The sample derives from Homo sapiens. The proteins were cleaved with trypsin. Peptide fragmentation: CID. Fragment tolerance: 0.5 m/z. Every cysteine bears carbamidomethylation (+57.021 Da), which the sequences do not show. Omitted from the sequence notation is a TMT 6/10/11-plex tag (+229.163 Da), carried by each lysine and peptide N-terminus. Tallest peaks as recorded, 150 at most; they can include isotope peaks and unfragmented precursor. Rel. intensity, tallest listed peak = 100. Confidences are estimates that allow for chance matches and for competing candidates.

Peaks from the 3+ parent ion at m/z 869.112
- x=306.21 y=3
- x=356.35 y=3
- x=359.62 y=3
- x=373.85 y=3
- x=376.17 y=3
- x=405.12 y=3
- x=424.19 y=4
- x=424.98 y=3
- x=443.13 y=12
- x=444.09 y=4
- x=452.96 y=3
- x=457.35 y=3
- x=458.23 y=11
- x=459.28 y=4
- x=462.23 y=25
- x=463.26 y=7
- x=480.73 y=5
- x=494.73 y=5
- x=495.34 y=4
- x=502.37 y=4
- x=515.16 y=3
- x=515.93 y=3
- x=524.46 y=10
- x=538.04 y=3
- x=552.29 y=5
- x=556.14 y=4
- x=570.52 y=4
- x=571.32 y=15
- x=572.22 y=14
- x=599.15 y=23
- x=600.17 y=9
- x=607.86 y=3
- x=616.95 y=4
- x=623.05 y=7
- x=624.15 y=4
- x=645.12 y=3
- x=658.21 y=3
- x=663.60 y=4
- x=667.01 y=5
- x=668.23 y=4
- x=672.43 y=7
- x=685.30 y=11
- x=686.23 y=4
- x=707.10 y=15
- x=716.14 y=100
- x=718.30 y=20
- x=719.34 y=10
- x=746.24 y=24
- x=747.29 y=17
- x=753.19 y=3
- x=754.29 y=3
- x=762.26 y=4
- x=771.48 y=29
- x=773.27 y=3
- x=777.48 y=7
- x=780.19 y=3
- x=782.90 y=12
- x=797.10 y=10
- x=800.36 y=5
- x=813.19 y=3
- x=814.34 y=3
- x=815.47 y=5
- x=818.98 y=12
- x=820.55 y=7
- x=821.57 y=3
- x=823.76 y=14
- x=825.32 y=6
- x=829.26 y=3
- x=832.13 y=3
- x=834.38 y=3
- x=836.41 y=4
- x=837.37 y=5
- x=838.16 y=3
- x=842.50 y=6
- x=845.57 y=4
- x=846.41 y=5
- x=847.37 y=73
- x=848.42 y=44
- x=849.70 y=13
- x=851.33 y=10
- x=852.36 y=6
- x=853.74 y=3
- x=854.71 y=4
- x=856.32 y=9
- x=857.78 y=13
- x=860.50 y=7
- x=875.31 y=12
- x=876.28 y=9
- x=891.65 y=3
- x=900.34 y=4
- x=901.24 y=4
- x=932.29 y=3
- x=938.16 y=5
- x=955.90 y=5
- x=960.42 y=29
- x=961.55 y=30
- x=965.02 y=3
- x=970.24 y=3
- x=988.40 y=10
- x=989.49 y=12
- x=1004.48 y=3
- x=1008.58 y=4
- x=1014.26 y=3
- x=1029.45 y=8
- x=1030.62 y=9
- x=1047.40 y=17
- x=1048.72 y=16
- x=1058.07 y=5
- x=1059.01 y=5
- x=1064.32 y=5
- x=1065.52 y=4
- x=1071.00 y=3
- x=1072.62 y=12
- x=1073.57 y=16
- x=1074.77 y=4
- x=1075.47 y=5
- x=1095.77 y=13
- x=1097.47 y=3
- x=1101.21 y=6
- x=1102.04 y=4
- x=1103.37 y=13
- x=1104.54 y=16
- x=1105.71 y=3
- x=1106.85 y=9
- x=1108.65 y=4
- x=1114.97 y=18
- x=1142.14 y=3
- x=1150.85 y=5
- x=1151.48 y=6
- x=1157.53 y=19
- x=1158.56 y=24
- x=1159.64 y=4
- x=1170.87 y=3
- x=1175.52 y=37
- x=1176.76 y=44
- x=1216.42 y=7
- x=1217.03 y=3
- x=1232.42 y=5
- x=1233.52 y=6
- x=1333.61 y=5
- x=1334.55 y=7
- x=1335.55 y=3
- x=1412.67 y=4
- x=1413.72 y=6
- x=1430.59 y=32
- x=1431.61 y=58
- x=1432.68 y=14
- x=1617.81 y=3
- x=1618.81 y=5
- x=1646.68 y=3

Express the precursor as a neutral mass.
2604.314 Da. Working: subtract the proton mass 1.00728 from the m/z, then multiply by 3.

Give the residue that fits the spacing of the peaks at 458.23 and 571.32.
A gap of 113.09 fits leucine or isoleucine (L/I), residue mass 113.08.

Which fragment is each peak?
[(405.12, "y_3"), (462.23, "y_4"), (599.15, "y_5"), (746.24, "y_6"), (875.31, "y_7"), (988.40, "y_8"), (1103.37, "y_9"), (1232.42, "y_10"), (1430.59, "y_12"), (716.14, "y_12²⁺"), (823.76, "y_14²⁺"), (458.23, "b_2"), (571.32, "b_3"), (718.30, "b_4"), (847.37, "b_5"), (960.42, "b_6"), (1047.40, "b_7"), (1175.52, "b_8"), (1072.62, "b_16²⁺"), (1029.45, "b_7-H2O"), (1157.53, "b_8-H2O"), (1158.56, "b_8-NH3"), (459.28, "b_2 13C"), (463.26, "y_4 13C"), (600.17, "y_5 13C"), (719.34, "b_4 13C"), (848.42, "b_5 13C"), (1159.64, "b_8-NH3 13C")]

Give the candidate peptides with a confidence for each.
LDLFEISQPTEDLEFHGVMR, 0.99

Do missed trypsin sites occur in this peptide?
Zero.